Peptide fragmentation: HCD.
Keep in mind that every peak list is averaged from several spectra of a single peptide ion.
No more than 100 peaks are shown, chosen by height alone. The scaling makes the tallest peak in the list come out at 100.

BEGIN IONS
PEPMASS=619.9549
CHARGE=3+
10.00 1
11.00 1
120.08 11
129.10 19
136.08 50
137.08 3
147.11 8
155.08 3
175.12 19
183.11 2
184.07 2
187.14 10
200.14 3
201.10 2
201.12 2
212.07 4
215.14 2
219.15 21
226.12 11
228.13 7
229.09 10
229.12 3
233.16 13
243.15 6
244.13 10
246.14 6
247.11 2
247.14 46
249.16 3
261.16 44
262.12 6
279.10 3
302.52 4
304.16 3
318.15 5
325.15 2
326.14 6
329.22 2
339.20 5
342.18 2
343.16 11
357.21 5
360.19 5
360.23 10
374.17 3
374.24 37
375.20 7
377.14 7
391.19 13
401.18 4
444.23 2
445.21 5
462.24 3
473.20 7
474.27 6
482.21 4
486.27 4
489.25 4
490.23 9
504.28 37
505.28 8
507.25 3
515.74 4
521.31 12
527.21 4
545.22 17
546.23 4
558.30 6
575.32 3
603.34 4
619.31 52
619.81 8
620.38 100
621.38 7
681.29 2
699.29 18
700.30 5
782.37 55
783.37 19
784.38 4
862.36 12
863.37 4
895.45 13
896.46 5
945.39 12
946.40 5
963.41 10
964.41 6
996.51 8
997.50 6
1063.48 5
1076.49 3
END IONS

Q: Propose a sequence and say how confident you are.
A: KDGEDPGYTLYDLSER
Estimated probability: 0.99
Other possibilities: n/a

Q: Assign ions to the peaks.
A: y6 = 782.37, immonium Y = 136.08, y4 = 504.28, y1 = 175.12, y6 13C = 783.37, b7 = 699.29, b5 = 545.22, y3 = 391.19, y7 = 895.45, b9-H2O = 945.39, b8 = 862.36, b2-H2O = 226.12, b9 = 963.41, b2 = 244.13, internal-TL-CO = 187.14, y4 13C = 505.28, y8 = 996.51, b9-H2O^2 = 473.20, b9 13C = 964.41, y8 13C = 997.50, y7 13C = 896.46, b7 13C = 700.30, b9-H2O 13C = 946.40, internal-PGY = 318.15, b9^2 = 482.21, b5 13C = 546.23, b8 13C = 863.37, y4-H2O = 486.27, b5-H2O = 527.21, y6 13C2 = 784.38, internal-PG = 155.08, internal-YD = 279.10, b10 = 1076.49, y3-NH3 = 374.17, internal-DL = 229.12, immonium Y 13C = 137.08, y2 = 304.16, internal-LS-H2O = 183.11, b7-H2O = 681.29, internal-TL = 215.14, internal-LS = 201.12

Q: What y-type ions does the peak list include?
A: y1, y2, y3, y4, y6, y7 and y8.